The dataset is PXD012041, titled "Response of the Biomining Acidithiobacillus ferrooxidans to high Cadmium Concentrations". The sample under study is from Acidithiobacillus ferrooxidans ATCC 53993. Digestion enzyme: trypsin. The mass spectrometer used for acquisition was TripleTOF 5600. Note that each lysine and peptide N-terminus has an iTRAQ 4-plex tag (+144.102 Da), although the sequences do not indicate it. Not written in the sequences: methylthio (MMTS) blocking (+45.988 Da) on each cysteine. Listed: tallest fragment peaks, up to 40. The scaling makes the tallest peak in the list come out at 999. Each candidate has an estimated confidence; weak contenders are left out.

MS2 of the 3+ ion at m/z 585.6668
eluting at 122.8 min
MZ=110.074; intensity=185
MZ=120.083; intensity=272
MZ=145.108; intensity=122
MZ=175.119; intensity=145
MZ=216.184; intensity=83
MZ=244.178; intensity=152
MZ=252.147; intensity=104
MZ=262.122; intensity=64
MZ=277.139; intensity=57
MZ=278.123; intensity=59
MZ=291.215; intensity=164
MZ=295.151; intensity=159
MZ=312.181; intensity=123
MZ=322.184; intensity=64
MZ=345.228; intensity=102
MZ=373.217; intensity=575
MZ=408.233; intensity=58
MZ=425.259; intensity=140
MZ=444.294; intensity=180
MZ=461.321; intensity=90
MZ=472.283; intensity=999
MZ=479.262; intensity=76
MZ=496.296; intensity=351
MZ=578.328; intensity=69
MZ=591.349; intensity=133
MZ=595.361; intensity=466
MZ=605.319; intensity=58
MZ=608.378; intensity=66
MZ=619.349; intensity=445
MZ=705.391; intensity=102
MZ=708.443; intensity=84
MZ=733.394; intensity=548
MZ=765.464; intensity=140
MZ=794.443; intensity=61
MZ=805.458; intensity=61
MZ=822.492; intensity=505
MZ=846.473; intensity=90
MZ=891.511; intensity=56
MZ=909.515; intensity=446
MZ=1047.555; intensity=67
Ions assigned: [(175.119, "y1 +R"), (312.181, "y2 +H"), (425.259, "y3 +L"), (496.296, "y4 +A"), (595.361, "y5 +V"), (708.443, "y6 +I"), (765.464, "y7 +G"), (822.492, "y8 +G"), (909.515, "y9 +S"), (244.178, "b1 +V"), (373.217, "b2 +E"), (472.283, "b3 +V"), (619.349, "b4 +F"), (733.394, "b5 +N"), (846.473, "b6 +L"), (1047.555, "b9 +SGG"), (295.151, "y2-NH3"), (408.233, "y3-NH3"), (479.262, "y4-NH3"), (578.328, "y5-NH3"), (805.458, "y8-NH3"), (891.511, "y9-H2O"), (216.184, "a1"), (345.228, "a2"), (444.294, "a3"), (322.184, "int. ALH"), (110.074, "immonium H"), (120.083, "immonium F"), (145.108, "whole tag")]
Shortlist:
* VEVFNLSGGIVALHR 99%
Formula: C77[13C]3H131N22[15N]O21
Error: -10.0 ppm
Matched intensity: 88%
Bond coverage: 14 of 14
Species: Acidithiobacillus ferrooxidans
Residues whose order the peaks leave open: none